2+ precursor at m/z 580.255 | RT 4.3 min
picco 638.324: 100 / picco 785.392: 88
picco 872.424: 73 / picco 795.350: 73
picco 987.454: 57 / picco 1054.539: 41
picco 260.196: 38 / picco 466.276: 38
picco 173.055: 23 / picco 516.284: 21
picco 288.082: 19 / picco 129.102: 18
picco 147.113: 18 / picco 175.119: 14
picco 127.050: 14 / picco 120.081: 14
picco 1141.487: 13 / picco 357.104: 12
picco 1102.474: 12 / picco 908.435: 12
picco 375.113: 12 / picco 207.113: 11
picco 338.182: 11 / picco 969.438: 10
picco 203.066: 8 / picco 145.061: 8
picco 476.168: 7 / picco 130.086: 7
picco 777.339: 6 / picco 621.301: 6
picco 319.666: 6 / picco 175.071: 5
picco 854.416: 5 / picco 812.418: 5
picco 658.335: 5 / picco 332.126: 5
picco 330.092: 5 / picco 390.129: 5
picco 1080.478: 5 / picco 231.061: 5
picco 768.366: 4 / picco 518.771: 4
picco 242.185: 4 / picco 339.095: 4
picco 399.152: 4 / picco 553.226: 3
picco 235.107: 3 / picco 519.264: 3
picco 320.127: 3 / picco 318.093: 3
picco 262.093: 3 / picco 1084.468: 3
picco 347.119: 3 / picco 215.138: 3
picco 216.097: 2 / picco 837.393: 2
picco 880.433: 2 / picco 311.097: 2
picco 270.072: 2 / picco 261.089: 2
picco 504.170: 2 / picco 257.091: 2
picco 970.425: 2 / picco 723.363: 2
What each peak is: 638.324 = y5; 785.392 = y6; 872.424 = y7; 987.454 = y8; 466.276 = y3; 173.055 = b2; 288.082 = b3; 175.119 = y1; 120.081 = immonium F; 357.104 = b4-H2O; 1102.474 = y9; 375.113 = b4; 207.113 = int SF-CO; 338.182 = y2; 969.438 = y8-H2O; 203.066 = int DS; 145.061 = a2; 621.301 = y5-NH3; 319.666 = y5 2+; 175.071 = int DS-CO; 854.416 = y7-H2O; 231.061 = int DD; 768.366 = y6-NH3; 235.107 = int SF; 318.093 = int DDS; 1084.468 = y9-H2O; 347.119 = a4; 270.072 = b3-H2O; 504.170 = b5-H2O; 970.425 = y8-NH3
Hits:
  GDDSFGDKYR, probability 99%
PTMs: none
Elemental formula: C49H70N14O19
Matched intensity: 62%
Residues the ladder does not order: G6-D7

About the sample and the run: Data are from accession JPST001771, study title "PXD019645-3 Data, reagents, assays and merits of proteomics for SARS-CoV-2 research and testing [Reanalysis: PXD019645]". Conditions of this sample: material: cells. The peptides come from proteins digested with trypsin. Instrument = Orbitrap Fusion Lumos.